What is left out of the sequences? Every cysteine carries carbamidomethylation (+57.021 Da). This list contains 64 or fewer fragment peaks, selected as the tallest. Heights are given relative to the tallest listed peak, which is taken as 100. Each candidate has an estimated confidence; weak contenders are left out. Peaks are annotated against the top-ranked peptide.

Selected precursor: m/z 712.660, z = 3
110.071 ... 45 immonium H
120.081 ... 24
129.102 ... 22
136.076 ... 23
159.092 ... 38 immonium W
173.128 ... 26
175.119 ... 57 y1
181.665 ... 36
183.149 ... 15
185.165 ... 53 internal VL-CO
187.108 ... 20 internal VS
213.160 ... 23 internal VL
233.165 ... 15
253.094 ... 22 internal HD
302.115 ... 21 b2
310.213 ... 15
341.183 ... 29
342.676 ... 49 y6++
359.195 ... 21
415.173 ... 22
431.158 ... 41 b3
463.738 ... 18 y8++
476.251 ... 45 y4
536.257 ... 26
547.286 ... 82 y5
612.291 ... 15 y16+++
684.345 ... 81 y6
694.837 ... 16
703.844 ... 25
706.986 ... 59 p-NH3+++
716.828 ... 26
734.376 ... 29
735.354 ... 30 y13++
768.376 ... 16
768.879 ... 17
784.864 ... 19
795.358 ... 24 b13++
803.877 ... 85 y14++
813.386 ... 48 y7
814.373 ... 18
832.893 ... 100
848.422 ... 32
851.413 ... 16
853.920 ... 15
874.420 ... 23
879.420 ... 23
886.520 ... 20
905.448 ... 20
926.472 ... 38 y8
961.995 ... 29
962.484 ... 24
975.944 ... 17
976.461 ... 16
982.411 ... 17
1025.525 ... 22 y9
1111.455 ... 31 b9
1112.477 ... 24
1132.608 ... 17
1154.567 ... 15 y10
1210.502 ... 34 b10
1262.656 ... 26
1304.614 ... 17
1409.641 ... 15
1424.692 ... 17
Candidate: WDEVHDEAEVLEHAVSDR (confident, 99%)
PTMs: none
Elemental formula: C91H134N26O34
Monoisotopic mass: 2134.9556 Da
Matched intensity: 52%
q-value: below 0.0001
Neutral mass: 2134.958 Da
Order not fixed by the main ion series: W1-D2, D6-A8, V15-D17

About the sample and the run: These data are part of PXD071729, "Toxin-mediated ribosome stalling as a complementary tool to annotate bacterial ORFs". This sample is of Mycobacterium tuberculosis H37Rv origin. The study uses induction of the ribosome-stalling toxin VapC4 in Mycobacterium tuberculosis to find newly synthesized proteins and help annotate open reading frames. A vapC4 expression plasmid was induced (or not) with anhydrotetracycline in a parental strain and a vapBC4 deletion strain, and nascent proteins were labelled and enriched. Digestion was done with trypsin. The peptides were measured on Orbitrap Eclipse.